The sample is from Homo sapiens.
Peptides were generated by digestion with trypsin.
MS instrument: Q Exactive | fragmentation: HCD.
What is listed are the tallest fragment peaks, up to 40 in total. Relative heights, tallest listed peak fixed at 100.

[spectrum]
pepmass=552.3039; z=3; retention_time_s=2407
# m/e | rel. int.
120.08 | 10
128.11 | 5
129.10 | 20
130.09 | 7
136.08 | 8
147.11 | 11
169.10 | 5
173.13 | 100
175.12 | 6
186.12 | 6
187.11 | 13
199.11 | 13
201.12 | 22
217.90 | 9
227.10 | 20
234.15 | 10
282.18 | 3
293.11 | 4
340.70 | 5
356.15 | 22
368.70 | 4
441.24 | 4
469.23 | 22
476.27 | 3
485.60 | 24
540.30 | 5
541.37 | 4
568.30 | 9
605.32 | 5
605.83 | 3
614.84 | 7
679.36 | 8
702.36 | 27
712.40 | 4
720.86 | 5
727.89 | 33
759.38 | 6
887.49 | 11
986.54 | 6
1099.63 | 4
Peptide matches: {"TVPEELVK[Carbamidomethyl]PEELSK": 0.65, "TVPEELVKPE[Carbamidomethyl]ELSK": 0.05}
Explained peaks (top candidate):
m/z 129.10: y1-H2O+
m/z 130.09: y1-NH3+
m/z 147.11: y1+
m/z 173.13: a2+
m/z 199.11: internal PE-CO
m/z 201.12: b2+
m/z 227.10: internal PE
m/z 234.15: y2+
m/z 356.15: internal PEE
m/z 469.23: internal PEEL
m/z 476.27: y4+
m/z 485.60: y12+++
m/z 568.30: internal PEELV
m/z 605.32: y5+
m/z 605.83: y10-H2O++
m/z 614.84: y10++
m/z 679.36: y11++
m/z 702.36: y6+
m/z 727.89: y12++
m/z 887.49: y7+
m/z 986.54: y8+
m/z 1099.63: y9+